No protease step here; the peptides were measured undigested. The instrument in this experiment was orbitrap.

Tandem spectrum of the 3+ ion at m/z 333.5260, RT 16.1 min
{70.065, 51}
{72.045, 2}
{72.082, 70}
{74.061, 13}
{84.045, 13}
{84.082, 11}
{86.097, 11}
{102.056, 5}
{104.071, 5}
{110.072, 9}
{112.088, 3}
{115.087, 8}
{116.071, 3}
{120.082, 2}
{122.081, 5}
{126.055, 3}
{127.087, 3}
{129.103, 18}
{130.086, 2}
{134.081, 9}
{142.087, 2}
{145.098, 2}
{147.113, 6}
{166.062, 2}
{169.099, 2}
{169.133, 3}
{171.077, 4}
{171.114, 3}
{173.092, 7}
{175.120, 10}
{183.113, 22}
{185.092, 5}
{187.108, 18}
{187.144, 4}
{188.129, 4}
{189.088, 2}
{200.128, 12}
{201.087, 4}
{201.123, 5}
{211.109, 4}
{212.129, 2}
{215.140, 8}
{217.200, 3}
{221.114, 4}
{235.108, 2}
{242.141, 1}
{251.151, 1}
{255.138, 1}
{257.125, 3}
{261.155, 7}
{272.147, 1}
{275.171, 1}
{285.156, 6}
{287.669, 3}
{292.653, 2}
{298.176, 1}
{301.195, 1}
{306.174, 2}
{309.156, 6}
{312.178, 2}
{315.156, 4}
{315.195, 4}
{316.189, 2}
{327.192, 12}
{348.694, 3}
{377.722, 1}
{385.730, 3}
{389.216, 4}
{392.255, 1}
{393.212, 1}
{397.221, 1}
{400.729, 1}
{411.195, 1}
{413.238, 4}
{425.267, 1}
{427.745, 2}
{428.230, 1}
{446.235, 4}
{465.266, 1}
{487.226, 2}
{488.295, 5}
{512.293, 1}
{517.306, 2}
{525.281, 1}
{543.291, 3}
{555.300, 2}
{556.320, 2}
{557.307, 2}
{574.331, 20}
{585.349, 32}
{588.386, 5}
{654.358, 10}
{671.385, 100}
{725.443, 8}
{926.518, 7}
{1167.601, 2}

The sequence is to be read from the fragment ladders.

Precursor record: m/z 333.5260 | charge 3+ | neutral mass 997.556 Da.

y series, reading in from the C-terminus, initial value water plus a proton (19.018):
y1 147.113: +128.095 = K
y2 275.171: +128.058 = Q
y3 389.216: +114.045 = N
y4 517.306: +128.090 = K
y5 574.331: +57.025 = G
y6 671.385: +97.054 = P
From the last y ion up to MH+: 327.18 = a gap, not read here

That gives (327.18 Da)PGKNQK; these steps do not settle the rest.

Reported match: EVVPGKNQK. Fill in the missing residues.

327.18 Da is EVV, whose residues add up to 327.179.
The whole peptide comes to 997.556 Da, against 997.556 measured.

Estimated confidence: 99%
Annotation:
70.07  imm. P
72.08  imm. V
74.06  y1(2+)
84.05  imm. E-H2O
84.08  imm. K-NH3
102.06  a1
129.10  y1-H2O
130.09  y1-NH3
147.11  y1
201.12  a2
211.11  b2-H2O
275.17  y2
287.67  y5(2+)
385.73  y7(2+)
389.22  y3
397.22  int. PGKN
517.31  y4
525.28  int. PGKNQ
557.31  y5-NH3
574.33  y5
654.36  y6-NH3
671.39  y6